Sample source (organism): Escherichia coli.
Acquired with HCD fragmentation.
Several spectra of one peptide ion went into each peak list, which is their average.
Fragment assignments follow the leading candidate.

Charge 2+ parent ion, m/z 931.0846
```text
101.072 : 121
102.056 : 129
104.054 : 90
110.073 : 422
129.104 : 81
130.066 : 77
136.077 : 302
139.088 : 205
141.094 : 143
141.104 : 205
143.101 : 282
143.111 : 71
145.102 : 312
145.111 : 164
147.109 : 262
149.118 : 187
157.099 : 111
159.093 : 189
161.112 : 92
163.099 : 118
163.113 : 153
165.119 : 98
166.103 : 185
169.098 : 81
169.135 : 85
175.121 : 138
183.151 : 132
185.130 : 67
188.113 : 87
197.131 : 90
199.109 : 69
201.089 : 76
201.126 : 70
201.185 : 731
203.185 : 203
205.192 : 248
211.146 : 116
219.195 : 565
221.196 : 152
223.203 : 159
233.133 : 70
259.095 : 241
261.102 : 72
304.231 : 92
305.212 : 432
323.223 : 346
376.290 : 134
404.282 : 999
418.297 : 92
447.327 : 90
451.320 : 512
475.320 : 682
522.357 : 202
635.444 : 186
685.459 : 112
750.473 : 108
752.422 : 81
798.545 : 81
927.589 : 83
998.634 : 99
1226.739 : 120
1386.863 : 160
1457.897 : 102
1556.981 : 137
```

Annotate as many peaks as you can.
* 451.320 = y1
* 522.357 = y2
* 635.444 = y3
* 750.473 = y4
* 1386.863 = y10
* 1457.897 = y11
* 404.282 = b1
* 475.320 = b2
* 685.459 = b4
* 798.545 = b5
* 927.589 = b6
* 998.634 = b7
* 1226.739 = b9
* 376.290 = a1
* 447.327 = a2
* 102.056 = E immonium
* 305.212 = cleaved tag

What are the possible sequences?
(itraq8)-VAPLLEALDIAK(itraq8) (prob. 99%)

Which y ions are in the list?
y1, y2, y3, y4, y10 and y11.

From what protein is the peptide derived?
Phosphoglycolate phosphatase (gph, P32662), residues 141 to 152.